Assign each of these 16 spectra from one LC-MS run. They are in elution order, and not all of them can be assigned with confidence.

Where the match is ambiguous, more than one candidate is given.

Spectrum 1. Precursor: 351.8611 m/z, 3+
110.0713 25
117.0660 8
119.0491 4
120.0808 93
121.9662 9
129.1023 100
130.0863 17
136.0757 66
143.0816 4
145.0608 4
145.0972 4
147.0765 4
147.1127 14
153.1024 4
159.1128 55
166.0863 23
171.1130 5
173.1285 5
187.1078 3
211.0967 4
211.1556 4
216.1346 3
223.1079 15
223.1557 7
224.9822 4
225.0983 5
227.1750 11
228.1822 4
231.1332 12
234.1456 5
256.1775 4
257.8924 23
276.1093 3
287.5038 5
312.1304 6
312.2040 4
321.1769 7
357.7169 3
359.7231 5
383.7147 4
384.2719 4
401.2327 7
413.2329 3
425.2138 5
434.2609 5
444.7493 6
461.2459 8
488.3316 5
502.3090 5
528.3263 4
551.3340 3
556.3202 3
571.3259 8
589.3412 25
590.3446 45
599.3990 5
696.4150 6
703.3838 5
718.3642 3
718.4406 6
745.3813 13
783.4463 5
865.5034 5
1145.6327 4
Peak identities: 166.0863: y1; 256.1775: b2; 384.2719: b3; 599.3990: b5; 357.7169: b6²⁺; 401.2327: b7²⁺; 444.7493: b8²⁺; 120.0808: b2-NH3²⁺; 696.4150: b6-H2O; 783.4463: b7-H2O; 228.1822: a2
Best candidate: RVKSKDSSF - 0.99
Intensity explained: 21%; Precursor neutral mass: 1052.561 Da; Residues the ladder does not order: R1-V2, S4-K5

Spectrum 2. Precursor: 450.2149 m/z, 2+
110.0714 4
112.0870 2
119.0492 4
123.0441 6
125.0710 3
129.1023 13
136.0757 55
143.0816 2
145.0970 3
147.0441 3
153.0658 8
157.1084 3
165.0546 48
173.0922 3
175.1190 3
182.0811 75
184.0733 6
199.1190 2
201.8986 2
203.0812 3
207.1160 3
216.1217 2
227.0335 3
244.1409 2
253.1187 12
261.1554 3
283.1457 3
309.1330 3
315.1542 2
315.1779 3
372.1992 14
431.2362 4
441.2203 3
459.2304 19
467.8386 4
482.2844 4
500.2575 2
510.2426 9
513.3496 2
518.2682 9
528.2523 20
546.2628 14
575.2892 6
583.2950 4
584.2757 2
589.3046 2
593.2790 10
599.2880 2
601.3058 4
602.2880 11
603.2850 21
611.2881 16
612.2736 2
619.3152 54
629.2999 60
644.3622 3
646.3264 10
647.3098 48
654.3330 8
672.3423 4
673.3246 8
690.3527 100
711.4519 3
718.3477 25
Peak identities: 182.0811: y1; 253.1187: y2; 244.1409: b2; 315.1779: b3; 372.1992: b4; 459.2304: b5; 546.2628: b6; 647.3098: b7; 718.3477: b8; 441.2203: b5-H2O; 528.2523: b6-H2O; 629.2999: b7-H2O; 315.1542: b7-H2O²⁺; 431.2362: a5; 518.2682: a6; 619.3152: a7; 690.3527: a8; 145.0970: internal TA-CO; 173.0922: internal TA; 112.0870: imm(R-NH3); 136.0757: imm(Y)
Best candidate: RSAGSSTAY - 0.99
Intensity explained: 67%; Precursor neutral mass: 898.415 Da; Residues the ladder does not order: R1-S2

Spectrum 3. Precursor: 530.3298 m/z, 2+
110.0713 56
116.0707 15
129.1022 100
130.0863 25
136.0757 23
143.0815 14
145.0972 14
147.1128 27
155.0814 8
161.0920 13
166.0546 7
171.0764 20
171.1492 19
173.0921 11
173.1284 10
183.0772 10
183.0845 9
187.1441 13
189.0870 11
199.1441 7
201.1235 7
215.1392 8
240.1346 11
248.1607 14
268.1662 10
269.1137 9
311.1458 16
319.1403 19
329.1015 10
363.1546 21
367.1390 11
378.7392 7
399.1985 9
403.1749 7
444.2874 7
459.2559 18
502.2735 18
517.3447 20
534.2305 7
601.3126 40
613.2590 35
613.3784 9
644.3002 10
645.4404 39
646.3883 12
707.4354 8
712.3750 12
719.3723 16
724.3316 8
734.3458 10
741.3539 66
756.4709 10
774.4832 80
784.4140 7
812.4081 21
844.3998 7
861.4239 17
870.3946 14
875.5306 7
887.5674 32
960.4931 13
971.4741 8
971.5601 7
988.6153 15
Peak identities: 147.1128: y1; 248.1607: y2; 517.3447: y4; 645.4404: y5; 774.4832: y6; 887.5674: y7; 444.2874: y7²⁺; 988.6153: y8; 173.0921: b2; 129.1022: y1-H2O; 130.0863: y1-NH3; 756.4709: y6-H2O; 378.7392: y6-H2O²⁺; 155.0814: b2-H2O; 268.1662: b3-H2O; 145.0972: a2
Best candidate: ATIEKIRTK - 0.99
Intensity explained: 36%; Precursor neutral mass: 1058.645 Da; Residues the ladder does not order: I6-R7
Probably mixed in: VVMRDPNTK [z=2] - 199.1441: b2; 459.2559: y4; 601.3126: b5; 812.4081: b7; 861.4239: y7; 960.4931: y8

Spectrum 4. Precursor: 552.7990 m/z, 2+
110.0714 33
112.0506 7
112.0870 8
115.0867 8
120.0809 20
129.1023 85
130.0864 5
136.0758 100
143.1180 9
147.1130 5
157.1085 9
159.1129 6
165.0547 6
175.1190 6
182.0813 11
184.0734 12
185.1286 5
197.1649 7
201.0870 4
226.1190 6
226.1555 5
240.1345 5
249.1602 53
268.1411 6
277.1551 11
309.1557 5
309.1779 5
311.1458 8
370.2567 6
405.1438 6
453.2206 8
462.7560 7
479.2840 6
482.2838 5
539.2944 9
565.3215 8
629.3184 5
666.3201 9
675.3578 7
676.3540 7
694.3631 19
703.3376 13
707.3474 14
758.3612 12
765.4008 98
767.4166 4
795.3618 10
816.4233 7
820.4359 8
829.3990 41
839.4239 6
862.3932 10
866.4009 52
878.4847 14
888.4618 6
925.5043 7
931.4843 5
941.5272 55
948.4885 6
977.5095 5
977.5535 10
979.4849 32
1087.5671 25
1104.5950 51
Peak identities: 182.0813: y1; 707.3474: y6; 820.4359: y7; 948.4885: y8; 767.4166: b7; 268.1411: b2-NH3; 370.2567: a3; 1104.5950: p; 112.0870: imm(R-NH3); 136.0758: imm(Y)
Best candidate: RQLPGSQRY - 0.90
Intensity explained: 21%; Precursor neutral mass: 1103.583 Da; Residues the ladder does not order: P4-Q7

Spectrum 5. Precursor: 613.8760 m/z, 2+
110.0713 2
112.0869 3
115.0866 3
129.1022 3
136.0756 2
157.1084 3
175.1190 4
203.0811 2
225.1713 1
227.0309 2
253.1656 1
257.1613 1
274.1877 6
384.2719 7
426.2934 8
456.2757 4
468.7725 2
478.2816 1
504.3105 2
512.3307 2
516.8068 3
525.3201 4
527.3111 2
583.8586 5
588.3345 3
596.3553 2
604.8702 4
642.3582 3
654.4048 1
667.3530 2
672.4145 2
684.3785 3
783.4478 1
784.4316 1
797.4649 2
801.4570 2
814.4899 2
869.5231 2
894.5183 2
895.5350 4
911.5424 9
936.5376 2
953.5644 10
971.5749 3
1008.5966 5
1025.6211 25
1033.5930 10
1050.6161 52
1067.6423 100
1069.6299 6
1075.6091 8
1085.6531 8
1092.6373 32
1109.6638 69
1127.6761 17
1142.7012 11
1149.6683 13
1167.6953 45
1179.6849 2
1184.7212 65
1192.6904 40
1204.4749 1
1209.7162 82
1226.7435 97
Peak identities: 274.1877: y2; 672.4145: y5; 801.4570: y6; 426.2934: b3; 684.3785: b5; 797.4649: b6; 953.5644: b7; 1109.6638: b8; 257.1613: y2-NH3; 654.4048: y5-H2O; 783.4478: y6-H2O; 784.4316: y6-NH3; 527.3111: y8-NH3²⁺; 253.1656: b2-NH3; 667.3530: b5-NH3; 936.5376: b7-NH3; 468.7725: b7-NH3²⁺; 1092.6373: b8-NH3; 604.8702: p-H2O²⁺; 1226.7435: p; 112.0869: imm(R-NH3)
Best candidate: RLREEIRRV - 0.99
Intensity explained: 31%; Precursor neutral mass: 1225.737 Da; Residues the ladder does not order: R1-R3

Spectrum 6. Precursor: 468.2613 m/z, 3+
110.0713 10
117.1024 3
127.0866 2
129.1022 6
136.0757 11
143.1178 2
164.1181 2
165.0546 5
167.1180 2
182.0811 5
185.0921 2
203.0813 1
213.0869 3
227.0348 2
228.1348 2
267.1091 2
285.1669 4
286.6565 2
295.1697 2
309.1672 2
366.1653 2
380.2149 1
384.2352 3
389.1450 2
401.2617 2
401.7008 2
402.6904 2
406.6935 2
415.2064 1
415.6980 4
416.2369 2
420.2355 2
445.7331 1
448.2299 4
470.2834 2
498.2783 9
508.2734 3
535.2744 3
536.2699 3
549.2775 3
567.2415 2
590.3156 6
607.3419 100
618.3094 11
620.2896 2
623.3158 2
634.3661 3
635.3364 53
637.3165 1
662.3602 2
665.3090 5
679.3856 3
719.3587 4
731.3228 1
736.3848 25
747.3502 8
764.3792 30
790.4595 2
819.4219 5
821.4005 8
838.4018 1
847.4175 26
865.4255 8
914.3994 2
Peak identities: 182.0811: y1; 285.1669: b2; 448.2299: b3; 549.2775: b4; 662.3602: b5; 790.4595: b6; 366.1653: y3-H2O; 420.2355: a3; 634.3661: a5; 136.0757: imm(Y)
Best candidate: RQYTLKKTTTY - 0.90
Intensity explained: 9%; Precursor neutral mass: 1401.762 Da; Residues the ladder does not order: R1-Q2, K7-T10

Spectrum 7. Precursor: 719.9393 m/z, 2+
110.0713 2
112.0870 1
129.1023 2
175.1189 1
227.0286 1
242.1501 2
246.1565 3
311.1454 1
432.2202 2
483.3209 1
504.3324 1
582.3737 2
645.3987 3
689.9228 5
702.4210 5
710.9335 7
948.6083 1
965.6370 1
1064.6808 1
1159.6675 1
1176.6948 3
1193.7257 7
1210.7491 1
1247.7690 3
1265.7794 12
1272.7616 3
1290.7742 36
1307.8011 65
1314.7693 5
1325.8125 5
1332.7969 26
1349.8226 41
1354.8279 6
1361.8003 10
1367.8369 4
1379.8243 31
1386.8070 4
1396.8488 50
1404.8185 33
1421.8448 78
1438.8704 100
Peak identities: 246.1565: y2; 432.2202: y4; 242.1501: b2; 582.3737: b5; 504.3324: b8²⁺; 1064.6808: b9; 1193.7257: b10; 1349.8226: b11; 1176.6948: b10-NH3; 1332.7969: b11-NH3; 710.9335: p-H2O²⁺; 1438.8704: p; 112.0870: imm(R-NH3)
Best candidate: IQLARRIRGERA - 0.99
Intensity explained: 34%; Precursor neutral mass: 1437.864 Da; Residues the ladder does not order: I1-Q2, L3-R5, R6-R8

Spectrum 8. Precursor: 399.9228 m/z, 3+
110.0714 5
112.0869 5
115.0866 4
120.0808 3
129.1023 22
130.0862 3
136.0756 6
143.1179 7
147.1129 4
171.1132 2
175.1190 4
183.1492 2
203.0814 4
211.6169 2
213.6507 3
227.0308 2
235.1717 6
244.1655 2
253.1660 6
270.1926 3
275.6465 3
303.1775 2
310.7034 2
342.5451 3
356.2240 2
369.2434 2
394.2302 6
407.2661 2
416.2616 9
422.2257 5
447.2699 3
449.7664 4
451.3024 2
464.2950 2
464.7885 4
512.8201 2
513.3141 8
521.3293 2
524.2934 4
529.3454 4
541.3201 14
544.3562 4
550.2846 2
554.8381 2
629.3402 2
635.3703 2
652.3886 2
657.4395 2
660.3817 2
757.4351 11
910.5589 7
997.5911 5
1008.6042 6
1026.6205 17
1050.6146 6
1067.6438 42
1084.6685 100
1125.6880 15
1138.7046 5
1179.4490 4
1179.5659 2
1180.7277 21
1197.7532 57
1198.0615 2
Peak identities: no ion series assigned
Best candidate: unknown
Precursor neutral mass: 1196.747 Da

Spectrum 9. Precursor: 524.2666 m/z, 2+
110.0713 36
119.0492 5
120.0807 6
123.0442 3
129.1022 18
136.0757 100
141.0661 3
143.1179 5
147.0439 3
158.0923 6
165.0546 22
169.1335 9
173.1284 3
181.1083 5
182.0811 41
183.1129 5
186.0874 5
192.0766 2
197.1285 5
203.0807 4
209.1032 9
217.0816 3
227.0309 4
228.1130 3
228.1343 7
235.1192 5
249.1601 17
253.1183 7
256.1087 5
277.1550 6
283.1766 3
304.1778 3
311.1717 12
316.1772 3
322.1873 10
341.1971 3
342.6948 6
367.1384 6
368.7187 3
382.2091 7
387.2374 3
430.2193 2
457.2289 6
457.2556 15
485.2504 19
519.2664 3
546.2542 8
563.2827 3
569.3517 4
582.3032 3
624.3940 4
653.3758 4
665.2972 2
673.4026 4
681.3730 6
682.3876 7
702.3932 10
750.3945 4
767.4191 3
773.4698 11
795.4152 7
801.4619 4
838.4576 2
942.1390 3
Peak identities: 182.0811: y1; 253.1183: y2; 563.2827: y5; 277.1550: b2; 485.2504: b4; 582.3032: b5; 681.3730: b6; 795.4152: b7; 546.2542: y5-NH3; 249.1601: a2; 457.2556: a4; 653.3758: a6; 767.4191: a7; 158.0923: internal NA-CO; 169.1335: internal PV-CO; 181.1083: internal AH-CO; 186.0874: internal NA; 197.1285: internal PV; 209.1032: internal AH; 235.1192: internal HP; 311.1717: internal PVN; 322.1873: internal LAH; 382.2091: internal PVNA; 110.0713: imm(H); 136.0757: imm(Y)
Best candidate: YLAHPVNAY - 0.99
Intensity explained: 64%; Precursor neutral mass: 1046.519 Da; Residues the ladder does not order: Y1-L2, A3-H4

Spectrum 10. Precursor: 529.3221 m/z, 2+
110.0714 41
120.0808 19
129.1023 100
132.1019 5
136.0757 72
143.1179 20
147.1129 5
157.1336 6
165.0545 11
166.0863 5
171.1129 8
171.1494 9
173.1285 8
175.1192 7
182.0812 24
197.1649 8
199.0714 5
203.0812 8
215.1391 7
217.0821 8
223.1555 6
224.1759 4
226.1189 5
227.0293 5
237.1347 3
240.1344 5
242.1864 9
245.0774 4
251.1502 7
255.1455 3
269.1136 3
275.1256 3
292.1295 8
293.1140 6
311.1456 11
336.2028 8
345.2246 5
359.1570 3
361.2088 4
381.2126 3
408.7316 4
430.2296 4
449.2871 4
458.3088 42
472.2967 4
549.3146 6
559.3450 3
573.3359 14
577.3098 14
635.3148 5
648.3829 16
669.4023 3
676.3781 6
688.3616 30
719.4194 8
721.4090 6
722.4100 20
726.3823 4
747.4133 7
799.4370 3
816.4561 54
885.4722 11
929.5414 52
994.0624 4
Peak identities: 132.1019: y1; 345.2246: y3; 458.3088: y4; 573.3359: y5; 688.3616: y6; 816.4561: y7; 408.7316: y7²⁺; 929.5414: y8; 242.1864: b2; 171.1129: y2-H2O; 799.4370: y7-NH3; 224.1759: b2-H2O; 359.1570: internal KDD
Best candidate: KLKDDIRGL - 0.99
Intensity explained: 29%; Precursor neutral mass: 1056.630 Da; Residues the ladder does not order: R7-G8

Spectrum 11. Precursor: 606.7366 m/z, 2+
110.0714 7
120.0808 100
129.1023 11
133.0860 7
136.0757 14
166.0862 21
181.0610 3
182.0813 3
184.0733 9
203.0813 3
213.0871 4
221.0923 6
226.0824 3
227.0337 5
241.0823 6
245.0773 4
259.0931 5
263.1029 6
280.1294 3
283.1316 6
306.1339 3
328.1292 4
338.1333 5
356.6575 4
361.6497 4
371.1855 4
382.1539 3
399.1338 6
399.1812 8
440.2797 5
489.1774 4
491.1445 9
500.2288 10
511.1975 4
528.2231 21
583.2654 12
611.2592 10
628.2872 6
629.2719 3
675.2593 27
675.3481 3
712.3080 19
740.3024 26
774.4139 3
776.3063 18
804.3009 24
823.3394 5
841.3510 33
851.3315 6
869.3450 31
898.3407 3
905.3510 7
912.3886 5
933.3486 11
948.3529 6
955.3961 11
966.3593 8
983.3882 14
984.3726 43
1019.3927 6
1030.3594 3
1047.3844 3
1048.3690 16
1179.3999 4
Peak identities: 166.0862: y1; 280.1294: y2; 399.1812: b3; 528.2231: b4; 675.2593: b5; 338.1333: b5²⁺; 804.3009: b6; 933.3486: b7; 1047.3844: b8; 263.1029: y2-NH3; 382.1539: b3-NH3; 511.1975: b4-NH3; 611.2592: b5-CH4SO; 740.3024: b6-CH4SO; 869.3450: b7-CH4SO; 983.3882: b8-CH4SO; 1030.3594: b8-NH3; 371.1855: a3; 500.2288: a4; 776.3063: a6; 905.3510: a7; 1019.3927: a8; 120.0808: imm(F)
Best candidate: (pyro)-QMREM(ox)EENF - 0.99
Intensity explained: 53%; Precursor neutral mass: 1211.459 Da; Residues the ladder does not order: Q1-R3

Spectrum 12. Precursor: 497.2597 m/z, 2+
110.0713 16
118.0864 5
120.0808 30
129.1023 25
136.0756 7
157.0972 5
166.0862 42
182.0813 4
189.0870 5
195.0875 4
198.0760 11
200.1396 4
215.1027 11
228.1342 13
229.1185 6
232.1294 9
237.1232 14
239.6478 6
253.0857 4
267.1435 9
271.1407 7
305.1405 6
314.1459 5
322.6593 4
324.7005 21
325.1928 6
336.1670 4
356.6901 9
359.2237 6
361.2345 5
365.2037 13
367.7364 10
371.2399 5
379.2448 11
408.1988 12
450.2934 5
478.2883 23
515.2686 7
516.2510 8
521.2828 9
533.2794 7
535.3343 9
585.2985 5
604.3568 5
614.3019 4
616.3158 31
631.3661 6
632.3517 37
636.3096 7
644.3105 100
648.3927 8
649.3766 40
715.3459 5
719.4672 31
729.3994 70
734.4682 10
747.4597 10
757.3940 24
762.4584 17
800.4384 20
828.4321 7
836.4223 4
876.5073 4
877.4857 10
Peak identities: 166.0862: y1; 237.1232: y2; 516.2510: b5; 644.3105: b6; 322.6593: b6²⁺; 757.3940: b7; 828.4321: b8; 314.1459: b6-NH3²⁺; 616.3158: a6; 729.3994: a7; 800.4384: a8; 120.0808: imm(F)
Best candidate: SQRGSQIAF - 0.99
Intensity explained: 41%; Precursor neutral mass: 992.505 Da; Residues the ladder does not order: S1-S5

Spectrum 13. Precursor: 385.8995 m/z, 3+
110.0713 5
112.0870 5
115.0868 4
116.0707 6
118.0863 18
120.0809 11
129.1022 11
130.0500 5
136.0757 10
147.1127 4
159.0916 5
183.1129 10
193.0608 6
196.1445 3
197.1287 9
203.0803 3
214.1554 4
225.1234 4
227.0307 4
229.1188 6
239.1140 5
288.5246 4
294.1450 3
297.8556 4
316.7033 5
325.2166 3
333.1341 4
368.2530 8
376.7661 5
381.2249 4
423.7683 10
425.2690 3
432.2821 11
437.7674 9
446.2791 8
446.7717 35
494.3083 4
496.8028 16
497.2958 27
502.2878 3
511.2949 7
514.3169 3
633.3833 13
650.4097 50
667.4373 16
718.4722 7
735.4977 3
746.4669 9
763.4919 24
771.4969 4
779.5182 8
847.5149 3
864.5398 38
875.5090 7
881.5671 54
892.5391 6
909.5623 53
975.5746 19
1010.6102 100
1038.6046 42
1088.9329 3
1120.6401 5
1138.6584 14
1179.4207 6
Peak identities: 118.0863: y1; 514.3169: y8²⁺; 667.4373: b5; 909.5623: b7; 1038.6046: b8; 229.1188: y2-H2O; 225.1234: b2-NH3; 381.2249: b3-NH3; 494.3083: b4-NH3; 650.4097: b5-NH3; 325.2166: b5-H2O²⁺; 763.4919: b6-NH3; 892.5391: b7-NH3; 446.2791: b7-H2O²⁺; 446.7717: b7-NH3²⁺; 511.2949: b8-NH3²⁺; 214.1554: a2; 881.5671: a7; 1010.6102: a8; 112.0870: imm(R-NH3)
Best candidate: QLRLRLEEV - 0.99
Intensity explained: 56%; Precursor neutral mass: 1154.677 Da; Residues the ladder does not order: L2-R5, L6-E7

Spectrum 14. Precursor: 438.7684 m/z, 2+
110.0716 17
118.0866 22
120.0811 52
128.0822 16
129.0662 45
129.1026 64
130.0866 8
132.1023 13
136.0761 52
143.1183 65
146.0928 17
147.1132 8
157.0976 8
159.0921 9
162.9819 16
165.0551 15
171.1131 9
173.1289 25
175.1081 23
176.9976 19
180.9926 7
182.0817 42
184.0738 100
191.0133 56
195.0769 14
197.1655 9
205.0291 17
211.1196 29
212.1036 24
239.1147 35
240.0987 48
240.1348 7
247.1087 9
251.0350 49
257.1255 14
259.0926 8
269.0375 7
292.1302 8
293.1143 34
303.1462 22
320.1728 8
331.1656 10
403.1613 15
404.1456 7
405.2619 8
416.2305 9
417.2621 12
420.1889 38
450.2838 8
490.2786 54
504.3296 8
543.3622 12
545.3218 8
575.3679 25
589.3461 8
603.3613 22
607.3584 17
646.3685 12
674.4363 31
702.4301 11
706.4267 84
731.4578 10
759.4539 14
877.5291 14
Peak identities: 118.0866: y1; 175.1081: y2; 543.3622: y5; 706.4267: y6; 171.1131: b2; 490.2786: b4; 603.3613: b5; 702.4301: b6; 759.4539: b7; 157.0976: y2-H2O; 143.1183: a2; 575.3679: a5; 674.4363: a6; 731.4578: a7; 136.0761: imm(Y)
Best candidate: GLYRIVGV - 0.99
Intensity explained: 30%; Precursor neutral mass: 875.522 Da; Residues the ladder does not order: G1-L2

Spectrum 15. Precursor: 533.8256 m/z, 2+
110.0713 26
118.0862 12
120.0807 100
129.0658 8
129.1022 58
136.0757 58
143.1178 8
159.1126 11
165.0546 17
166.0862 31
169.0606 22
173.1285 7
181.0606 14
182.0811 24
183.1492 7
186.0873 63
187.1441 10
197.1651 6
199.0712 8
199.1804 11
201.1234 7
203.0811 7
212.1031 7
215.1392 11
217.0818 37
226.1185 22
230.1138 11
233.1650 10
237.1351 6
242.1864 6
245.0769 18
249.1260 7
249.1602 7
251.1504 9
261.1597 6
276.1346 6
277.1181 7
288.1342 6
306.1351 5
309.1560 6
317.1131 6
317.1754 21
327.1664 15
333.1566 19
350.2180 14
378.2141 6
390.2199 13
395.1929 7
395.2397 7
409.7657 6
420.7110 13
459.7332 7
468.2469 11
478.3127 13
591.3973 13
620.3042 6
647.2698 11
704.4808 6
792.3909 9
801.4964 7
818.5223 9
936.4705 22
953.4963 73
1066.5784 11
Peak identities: 118.0862: y1; 249.1260: y2; 242.1864: b2; 478.3127: b4; 591.3973: b5; 704.4808: b6; 818.5223: b7; 409.7657: b7²⁺; 801.4964: b7-NH3; 110.0713: imm(H)
Best candidate: KLVHILNMV - 0.90
Intensity explained: 10%; Precursor neutral mass: 1065.637 Da; Residues the ladder does not order: K1-L2, V3-H4

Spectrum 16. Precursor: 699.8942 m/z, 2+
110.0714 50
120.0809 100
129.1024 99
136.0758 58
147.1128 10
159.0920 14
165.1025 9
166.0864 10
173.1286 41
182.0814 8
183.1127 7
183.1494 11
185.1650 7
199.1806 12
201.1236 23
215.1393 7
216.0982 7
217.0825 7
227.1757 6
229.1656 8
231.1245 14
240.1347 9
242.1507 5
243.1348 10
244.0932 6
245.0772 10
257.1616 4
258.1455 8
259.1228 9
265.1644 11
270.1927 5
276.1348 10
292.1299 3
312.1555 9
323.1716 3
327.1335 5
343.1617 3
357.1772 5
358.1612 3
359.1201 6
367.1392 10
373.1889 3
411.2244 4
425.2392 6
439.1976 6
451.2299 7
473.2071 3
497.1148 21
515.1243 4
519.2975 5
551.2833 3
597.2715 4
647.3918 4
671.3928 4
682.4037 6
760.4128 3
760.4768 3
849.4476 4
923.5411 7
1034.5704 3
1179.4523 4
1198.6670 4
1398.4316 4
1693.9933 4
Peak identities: 147.1128: y1; 519.2975: y4; 647.3918: y5; 760.4768: y6; 923.5411: y7; 1198.6670: y9; 201.1236: b2; 129.1024: y1-H2O; 257.1616: y2-H2O; 258.1455: y2-NH3; 1034.5704: y8-NH3; 183.1127: b2-H2O; 173.1286: a2; 373.1889: internal MLQ; 439.1976: internal FQY; 120.0809: imm(F); 136.0758: imm(Y)
Best candidate: TVFQYLKMLQK - 0.99
Intensity explained: 51%; Precursor neutral mass: 1397.774 Da; Residues the ladder does not order: T1-V2, F3-Q4, M8-Q10

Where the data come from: The sample under study is from Homo sapiens. Conditions of this sample: material: lung tumor tissue; clinical group: non-small cell lung carcinoma; extract: MHC class I immunoprecipitation (W6/32), eluted peptides. Protease digestion: not performed. Which instrument? orbitrap.